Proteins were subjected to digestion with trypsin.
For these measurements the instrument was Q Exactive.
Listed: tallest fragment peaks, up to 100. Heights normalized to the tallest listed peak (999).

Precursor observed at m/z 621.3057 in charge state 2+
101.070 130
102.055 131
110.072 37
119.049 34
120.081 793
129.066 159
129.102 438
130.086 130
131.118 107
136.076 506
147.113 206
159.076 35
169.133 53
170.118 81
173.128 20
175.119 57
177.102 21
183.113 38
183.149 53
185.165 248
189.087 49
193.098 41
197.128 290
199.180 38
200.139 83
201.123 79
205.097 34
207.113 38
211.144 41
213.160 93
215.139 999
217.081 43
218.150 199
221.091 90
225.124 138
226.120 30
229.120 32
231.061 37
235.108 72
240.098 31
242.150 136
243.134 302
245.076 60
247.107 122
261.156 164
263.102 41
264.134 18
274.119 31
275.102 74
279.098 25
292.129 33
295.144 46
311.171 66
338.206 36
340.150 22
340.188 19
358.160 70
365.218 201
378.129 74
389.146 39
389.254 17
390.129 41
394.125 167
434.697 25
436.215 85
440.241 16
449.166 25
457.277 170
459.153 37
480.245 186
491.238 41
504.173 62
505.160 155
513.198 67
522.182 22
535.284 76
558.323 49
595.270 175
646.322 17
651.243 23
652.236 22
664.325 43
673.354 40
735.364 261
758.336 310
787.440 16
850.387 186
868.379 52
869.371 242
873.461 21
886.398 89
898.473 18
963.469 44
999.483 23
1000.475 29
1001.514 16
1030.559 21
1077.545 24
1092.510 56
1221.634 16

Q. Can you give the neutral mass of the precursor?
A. 1240.597 Da = 2 × (m/z − 1.00728).

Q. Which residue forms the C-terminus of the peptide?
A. K (lysine).

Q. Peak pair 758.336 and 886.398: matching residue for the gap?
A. Spacing 128.062 -> glutamine (Q), residue mass 128.059.

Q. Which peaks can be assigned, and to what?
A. 147.113 = y1 +K; 218.150 = y2 +A; 365.218 = y3 +F; 480.245 = y4 +D; 595.270 = y5 +D; 758.336 = y6 +Y; 886.398 = y7 +Q; 999.483 = y8 +I; 243.134 = b2 +EI; 129.102 = y1-18; 130.086 = y1-17; 200.139 = y2-18; 201.123 = y2-17; 868.379 = y7-18; 869.371 = y7-17; 434.697 = y7-18^2+; 491.238 = y8-18^2+; 225.124 = b2-18; 338.206 = b3-18; 102.055 = a1; 215.139 = a2; 231.061 = int DD; 235.108 = int DF-28; 242.150 = int IQ; 263.102 = int DF; 264.134 = int QY-28; 279.098 = int YD; 292.129 = int QY; 378.129 = int DDF; 394.125 = int YDD; 449.166 = int DDFA; 522.182 = int QYDD; 101.070 = immonium Q; 120.081 = immonium F; 136.076 = immonium Y

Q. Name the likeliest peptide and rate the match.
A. EIIQYDDFAK 0.99

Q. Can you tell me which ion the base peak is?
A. That peak, m/z 215.139, is a2: the first 2 residues (EI), charge 1+, minus CO.

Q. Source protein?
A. Methionine--tRNA ligase (ygjH, A0A0B7GW21, Treponema phagedenis), residues 6 to 15.

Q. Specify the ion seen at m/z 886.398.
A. That's y7 at m/z 886.398, in other words the last 7 residues (QYDDFAK), charge 1+.